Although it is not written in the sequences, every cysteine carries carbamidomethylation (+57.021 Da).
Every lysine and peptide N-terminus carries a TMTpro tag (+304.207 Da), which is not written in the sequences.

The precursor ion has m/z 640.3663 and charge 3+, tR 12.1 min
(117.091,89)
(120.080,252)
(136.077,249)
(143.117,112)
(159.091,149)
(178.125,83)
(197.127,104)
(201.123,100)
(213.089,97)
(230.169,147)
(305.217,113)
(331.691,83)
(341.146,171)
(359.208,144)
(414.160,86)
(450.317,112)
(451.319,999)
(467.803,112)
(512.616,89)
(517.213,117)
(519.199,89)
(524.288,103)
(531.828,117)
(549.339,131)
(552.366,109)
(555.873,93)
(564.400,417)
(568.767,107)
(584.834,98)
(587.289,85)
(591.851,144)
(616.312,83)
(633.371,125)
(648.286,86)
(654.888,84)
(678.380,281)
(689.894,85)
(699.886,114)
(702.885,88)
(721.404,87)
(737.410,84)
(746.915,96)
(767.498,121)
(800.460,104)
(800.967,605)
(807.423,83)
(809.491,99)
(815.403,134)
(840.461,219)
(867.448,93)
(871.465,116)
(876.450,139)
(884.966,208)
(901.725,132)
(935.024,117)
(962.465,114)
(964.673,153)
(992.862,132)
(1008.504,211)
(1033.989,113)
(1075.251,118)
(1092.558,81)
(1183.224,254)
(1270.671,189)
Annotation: immonium F = 120.080; cleaved tag = 305.217; y1 = 451.319; b2 = 549.339; y2 = 564.400; b3 = 678.380; b4 = 807.423; b5-H2O = 876.450; b6 = 1008.504
Possible peptides:
1) MLEESNLSFLK, 99%
Chemical formula: C74[13C]14H145N15[15N]4O25S | Precursor error: +2.1 ppm | Protein match: Caspase-8 (CASP8, Q14790) | Location: 53-63 | Taxon: Homo sapiens | Neutral mass: 1918.077 Da | Residues the ladder does not order: M1-L2, S5-N6, L7-F9

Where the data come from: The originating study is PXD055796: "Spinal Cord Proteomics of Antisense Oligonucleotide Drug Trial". Material from Homo sapiens was analysed. Sample details: run type: fraction series; material: spinal cord tissue; extract: high-pH reversed-phase peptide fraction; fraction: 05. Protease for the digest: trypsin. Acquisition: HCD on Orbitrap Astral.